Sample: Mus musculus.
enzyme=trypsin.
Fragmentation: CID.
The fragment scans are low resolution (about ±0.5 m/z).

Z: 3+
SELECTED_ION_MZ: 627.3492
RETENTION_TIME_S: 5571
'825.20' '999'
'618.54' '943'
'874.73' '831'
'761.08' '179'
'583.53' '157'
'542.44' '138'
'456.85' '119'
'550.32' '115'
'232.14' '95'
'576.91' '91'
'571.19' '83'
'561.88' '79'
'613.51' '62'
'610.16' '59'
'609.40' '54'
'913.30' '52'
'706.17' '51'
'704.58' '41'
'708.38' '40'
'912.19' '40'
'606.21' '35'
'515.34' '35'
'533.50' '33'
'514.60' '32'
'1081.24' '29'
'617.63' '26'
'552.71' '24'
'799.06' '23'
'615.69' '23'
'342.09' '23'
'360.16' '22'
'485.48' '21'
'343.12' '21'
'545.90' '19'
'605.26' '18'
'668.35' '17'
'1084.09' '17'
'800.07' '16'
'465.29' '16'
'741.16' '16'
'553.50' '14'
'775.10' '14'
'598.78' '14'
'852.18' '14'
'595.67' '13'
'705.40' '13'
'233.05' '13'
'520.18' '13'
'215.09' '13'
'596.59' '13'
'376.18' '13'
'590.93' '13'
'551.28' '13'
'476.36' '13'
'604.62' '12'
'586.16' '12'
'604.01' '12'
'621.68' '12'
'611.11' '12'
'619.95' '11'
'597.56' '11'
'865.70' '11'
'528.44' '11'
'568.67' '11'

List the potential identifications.
(+229.16)-GLDVDSLVIEHIQVN (high)

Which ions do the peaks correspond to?
232.14 = y2, 360.16 = y3, 610.16 = y5, 515.34 = b3, 571.19 = b9++, 704.58 = b11++, 761.08 = b12++, 825.20 = b13++, 874.73 = b14++, 342.09 = y3-H2O, 611.11 = y5 isotope

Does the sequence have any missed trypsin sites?
No missed cleavages.

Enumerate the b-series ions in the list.
b3, b9, b11, b12, b13 and b14.